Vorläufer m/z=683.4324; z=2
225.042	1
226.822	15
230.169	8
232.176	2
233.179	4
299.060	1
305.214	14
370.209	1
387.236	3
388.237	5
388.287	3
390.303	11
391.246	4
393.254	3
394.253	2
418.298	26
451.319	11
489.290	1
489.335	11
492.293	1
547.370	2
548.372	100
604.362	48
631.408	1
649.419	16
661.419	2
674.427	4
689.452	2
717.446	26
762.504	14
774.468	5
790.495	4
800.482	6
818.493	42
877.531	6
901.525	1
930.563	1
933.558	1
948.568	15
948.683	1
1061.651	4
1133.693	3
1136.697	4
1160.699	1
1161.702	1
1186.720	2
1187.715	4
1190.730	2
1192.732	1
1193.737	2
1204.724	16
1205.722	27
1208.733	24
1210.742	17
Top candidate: (tmtpro)-LADLTPK(tmtpro)
Assignment confidence: 95%
Mods: a TMTpro tag on the N-terminus and a TMTpro tag on K7
Monoisotopic mass: 1364.8524 Da
Explained intensity: 67%
Organism: Bdellovibrio bacteriovorus
Observed mass: 1364.850 Da
Residues whose order the peaks leave open: none
Annotation: 451.319 y1 +K(tmtpro), 548.372 y2 +P, 649.419 y3 +T, 762.504 y4 +L, 877.531 y5 +D, 948.568 y6 +A, 418.298 b1 +(tmtpro)-L, 489.335 b2 +A, 604.362 b3 +D, 717.446 b4 +L, 818.493 b5 +T, 631.408 y3-H2O, 930.563 y6-H2O, 800.482 b5-H2O, 390.303 a1, 689.452 a4, 790.495 a5, 674.427 p-H2O^2, 305.214 tag ion

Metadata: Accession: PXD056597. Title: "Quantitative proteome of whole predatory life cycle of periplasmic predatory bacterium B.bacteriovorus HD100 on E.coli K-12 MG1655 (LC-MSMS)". In terms of species, the sample is from Bdellovibrio bacteriovorus HD100. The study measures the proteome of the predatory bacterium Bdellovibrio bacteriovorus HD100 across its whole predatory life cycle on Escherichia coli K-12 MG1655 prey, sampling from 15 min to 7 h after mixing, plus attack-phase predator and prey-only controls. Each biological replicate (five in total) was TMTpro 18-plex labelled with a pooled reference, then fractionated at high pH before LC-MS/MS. Conditions of this sample: strain: HD100 and K-12 MG1655; material: cell pellet; genotype: wild type; medium: Ca/HEPES buffer. Digested with trypsin. The measurements were made on Orbitrap Fusion Lumos.